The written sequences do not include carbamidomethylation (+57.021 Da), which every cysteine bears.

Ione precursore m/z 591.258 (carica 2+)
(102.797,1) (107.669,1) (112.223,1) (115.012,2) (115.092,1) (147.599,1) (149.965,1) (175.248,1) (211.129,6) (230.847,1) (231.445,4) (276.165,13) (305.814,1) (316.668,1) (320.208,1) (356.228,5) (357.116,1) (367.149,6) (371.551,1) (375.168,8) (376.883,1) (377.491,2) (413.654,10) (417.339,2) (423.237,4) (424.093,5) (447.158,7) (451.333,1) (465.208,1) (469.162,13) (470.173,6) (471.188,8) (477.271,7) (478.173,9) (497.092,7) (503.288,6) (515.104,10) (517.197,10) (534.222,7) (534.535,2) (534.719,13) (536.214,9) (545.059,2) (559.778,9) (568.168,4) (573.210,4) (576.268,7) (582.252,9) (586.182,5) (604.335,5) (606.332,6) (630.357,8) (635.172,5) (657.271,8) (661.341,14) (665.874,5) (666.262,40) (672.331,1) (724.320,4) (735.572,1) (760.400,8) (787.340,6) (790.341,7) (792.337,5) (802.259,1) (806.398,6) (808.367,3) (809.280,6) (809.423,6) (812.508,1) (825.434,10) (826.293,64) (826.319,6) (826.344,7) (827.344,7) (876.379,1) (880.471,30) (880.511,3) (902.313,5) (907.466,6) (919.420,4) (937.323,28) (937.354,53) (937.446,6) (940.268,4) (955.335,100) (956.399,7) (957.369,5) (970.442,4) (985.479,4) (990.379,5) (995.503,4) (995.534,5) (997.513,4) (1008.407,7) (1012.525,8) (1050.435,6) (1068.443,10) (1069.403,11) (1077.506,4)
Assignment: LLECY[+79.9663]FTR
Est. probability: 0.99
Matched intensity: 39%
Cleavages seen: 6 of 7
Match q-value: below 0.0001
Protein match: E3 ubiquitin-protein ligase HUWE1 (HUWE1, Q7Z6Z7)
Location: 4123-4130
Taxon: Homo sapiens
Interpreted peaks: 955.335 -> y6; 826.293 -> y5; 666.262 -> y4; 937.323 -> y6-H2O; 276.165 -> y2; 469.162 -> y6-H2O²⁺; 534.719 -> y7²⁺; 413.654 -> y5²⁺; 1068.443 -> y7; 478.173 -> y6²⁺; 582.252 -> prec-H2O²⁺; 809.280 -> y5-NH3; 423.237 -> y3

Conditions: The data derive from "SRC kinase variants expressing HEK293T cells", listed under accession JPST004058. Species sampled: Homo sapiens. The sample: strain: HEK293T; material: cell lysate; extract: TiO2 phosphopeptide enrichment. Proteins were cut into peptides with trypsin.